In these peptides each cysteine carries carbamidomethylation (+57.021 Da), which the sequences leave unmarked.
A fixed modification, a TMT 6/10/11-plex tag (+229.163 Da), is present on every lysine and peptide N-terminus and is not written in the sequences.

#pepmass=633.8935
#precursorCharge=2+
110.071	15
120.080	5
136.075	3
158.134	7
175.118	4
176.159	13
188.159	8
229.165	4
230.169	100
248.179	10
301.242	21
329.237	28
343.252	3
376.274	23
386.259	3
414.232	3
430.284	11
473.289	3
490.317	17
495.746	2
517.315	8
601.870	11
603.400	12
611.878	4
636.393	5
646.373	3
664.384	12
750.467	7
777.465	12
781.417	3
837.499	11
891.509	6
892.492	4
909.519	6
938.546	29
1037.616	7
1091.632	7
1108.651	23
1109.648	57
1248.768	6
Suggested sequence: VTSFLNK
Confidence: near certain
PTMs: only the fixed ones
Calculated mass: 1265.7749 Da
Precursor error: -1.9 ppm
Backbone bonds with an ion: 6 of 6
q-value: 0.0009
Observed mass: 1265.772 Da
Fragment assignments:
immonium F: 120.080
whole tag: 230.169
a1: 301.242
b1: 329.237
y1: 376.274
b2: 430.284
y2-NH3: 473.289
y2: 490.317
b3: 517.315
y3: 603.400
a4: 636.393
b4-H2O: 646.373
b4: 664.384
y4: 750.467
b5: 777.465
y5: 837.499
b6: 891.509
y6: 938.546

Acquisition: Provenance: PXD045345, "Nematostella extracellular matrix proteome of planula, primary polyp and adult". Biological source: Nematostella vectensis. Mesoglea decellularized with N-lauryl-sarcosinate and water washes; proteins solubilized in 1 M DTT at 90 °C, TCA precipitated, SP3 trypsin digestion, TMT10plex labelling pooled as TMT9plex, offline high pH RP fractionation, LC-MS/MS on Q Exactive. Recorded for this sample: material: decellularized mesoglea (extracellular matrix). Enzymatic digestion was performed using trypsin. MS instrument: Q Exactive.